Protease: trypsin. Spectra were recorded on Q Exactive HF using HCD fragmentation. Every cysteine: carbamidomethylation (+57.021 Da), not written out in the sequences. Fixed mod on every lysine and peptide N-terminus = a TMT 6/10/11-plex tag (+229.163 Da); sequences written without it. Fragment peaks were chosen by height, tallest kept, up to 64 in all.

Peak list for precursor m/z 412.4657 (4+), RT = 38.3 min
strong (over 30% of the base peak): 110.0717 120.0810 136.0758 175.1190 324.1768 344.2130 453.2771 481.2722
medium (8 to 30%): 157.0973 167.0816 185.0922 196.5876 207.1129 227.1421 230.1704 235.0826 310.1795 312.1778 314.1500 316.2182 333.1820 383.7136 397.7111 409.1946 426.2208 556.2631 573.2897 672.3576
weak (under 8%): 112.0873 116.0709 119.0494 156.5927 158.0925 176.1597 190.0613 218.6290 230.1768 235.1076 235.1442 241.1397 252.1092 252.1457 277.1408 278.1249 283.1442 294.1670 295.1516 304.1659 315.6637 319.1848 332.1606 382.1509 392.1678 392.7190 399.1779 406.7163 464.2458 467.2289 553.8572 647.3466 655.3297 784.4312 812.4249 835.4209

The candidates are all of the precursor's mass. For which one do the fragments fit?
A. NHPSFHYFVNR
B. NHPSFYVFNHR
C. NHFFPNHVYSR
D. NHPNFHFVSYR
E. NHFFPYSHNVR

NHPSFYVFNHR, candidate B.

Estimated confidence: 99%
Ions assigned: imm(H) 110.0717, imm(R-NH3) 112.0873, imm(F) 120.0810, imm(Y) 136.0758, y2^2 156.5927, int(PS-CO) 157.0973, y1-NH3 158.0925, int(PS-H2O) 167.0816, y1 175.1190, int(PS) 185.0922, int(SF-CO) 207.1129, cleaved tag 230.1704, int(SF) 235.1076, b2^2 241.1397, int(NH) 252.1092, y2-H2O 294.1670, y2-NH3 295.1516, y2 312.1778, int(PSF-H2O) 314.1500, a1 316.2182, b4-H2O^2 324.1768, int(PSF) 332.1606, b4^2 333.1820, b1 344.2130, b5-H2O^2 397.7111, int(FNH) 399.1779, b5^2 406.7163, y3-NH3 409.1946, y3 426.2208, a2 453.2771, b2-NH3 464.2458, b2 481.2722, y4-NH3 556.2631, y4 573.2897, b4-H2O 647.3466, y5-NH3 655.3297, y5 672.3576, a5 784.4312, b5 812.4249, y6 835.4209